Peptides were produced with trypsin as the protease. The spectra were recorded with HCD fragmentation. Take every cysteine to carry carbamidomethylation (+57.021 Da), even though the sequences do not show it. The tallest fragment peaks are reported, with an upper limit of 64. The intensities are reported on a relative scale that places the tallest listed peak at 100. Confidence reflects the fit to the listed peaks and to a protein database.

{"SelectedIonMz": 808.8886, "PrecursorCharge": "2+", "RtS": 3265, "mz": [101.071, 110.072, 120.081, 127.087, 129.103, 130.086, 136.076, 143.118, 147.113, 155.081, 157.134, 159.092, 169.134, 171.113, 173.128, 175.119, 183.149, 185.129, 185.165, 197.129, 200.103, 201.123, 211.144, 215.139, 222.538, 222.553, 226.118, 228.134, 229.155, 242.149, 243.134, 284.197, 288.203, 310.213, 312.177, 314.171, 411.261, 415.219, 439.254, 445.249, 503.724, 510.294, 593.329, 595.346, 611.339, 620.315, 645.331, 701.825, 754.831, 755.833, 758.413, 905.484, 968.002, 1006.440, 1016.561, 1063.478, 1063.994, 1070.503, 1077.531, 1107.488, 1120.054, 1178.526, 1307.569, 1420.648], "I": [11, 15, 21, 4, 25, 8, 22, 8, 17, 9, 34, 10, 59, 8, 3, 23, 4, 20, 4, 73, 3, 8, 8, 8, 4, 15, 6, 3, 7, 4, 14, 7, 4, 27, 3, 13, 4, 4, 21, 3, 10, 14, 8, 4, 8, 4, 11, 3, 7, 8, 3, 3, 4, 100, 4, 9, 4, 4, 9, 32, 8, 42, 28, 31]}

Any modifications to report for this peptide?
No reportable modification.

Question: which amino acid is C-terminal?
Arginine, written R.

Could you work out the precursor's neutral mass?
1615.763 Da, from (m/z − 1.00728) × 2.

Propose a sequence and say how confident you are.
PVLEATPCEASWTR
Certainty: firm

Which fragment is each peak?
175.119: y1
620.315: y5
1006.440: y8
503.724: y8 2+
1107.488: y9
1178.526: y10
1307.569: y11
1420.648: y12
197.129: b2
310.213: b3
439.254: b4
510.294: b5
611.339: b6
701.825: y12-H2O 2+
593.329: b6-H2O
169.134: a2
411.261: a4
215.139: LE-CO internal
243.134: LE internal
314.171: LEA internal
415.219: LEAT internal
159.092: imm W

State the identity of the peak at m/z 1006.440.
The ion observed at m/z 1006.440 is y8. It represents the last 8 residues (PCEASWTR), charge 1+.

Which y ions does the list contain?
y1, y5, y8, y9, y10, y11 and y12.

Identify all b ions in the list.
b2, b3, b4, b5 and b6.